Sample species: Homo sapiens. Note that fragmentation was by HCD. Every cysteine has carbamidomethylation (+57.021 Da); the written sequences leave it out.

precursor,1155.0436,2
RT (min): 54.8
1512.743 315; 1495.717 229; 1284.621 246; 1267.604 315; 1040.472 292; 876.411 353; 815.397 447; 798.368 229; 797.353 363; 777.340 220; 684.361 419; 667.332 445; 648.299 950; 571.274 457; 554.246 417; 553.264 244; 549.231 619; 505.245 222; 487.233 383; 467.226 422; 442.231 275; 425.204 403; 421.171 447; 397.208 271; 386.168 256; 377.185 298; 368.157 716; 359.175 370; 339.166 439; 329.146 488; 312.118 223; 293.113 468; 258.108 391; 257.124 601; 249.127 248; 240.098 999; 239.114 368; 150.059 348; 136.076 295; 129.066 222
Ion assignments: 150.059 y1 | 249.127 y2 | 377.185 y3 | 505.245 y4 | 797.353 y6 | 258.108 b2 | 329.146 b3 | 442.231 b4 | 571.274 b5 | 684.361 b6 | 815.397 b7 | 1284.621 b11 | 1512.743 b13 | 359.175 y3-18 | 487.233 y4-18 | 240.098 b2-18 | 312.118 b3-17 | 425.204 b4-17 | 553.264 b5-18 | 554.246 b5-17 | 667.332 b6-17 | 798.368 b7-17 | 1040.472 b9-17 | 1267.604 b11-17 | 1495.717 b13-17 | 257.124 internal-QQ | 293.113 internal-YE | 368.157 internal-EQQ-18 | 386.168 internal-EQQ | 421.171 internal-YEQ | 549.231 internal-YEQQ | 136.076 imm. Y
Best hit: QEALELMNQNLDIYEQQVM
ID confidence: confident, 99%
Share of listed intensity explained: 79% | Cleavages seen: 12 of 18 | Source protein: Biotinidase (BTD, P43251) | Position in protein: 80-98 | Protein's organism: Homo sapiens | Order taken from the database: Q1-E2, N8-L11, D12-I13, Y14-E15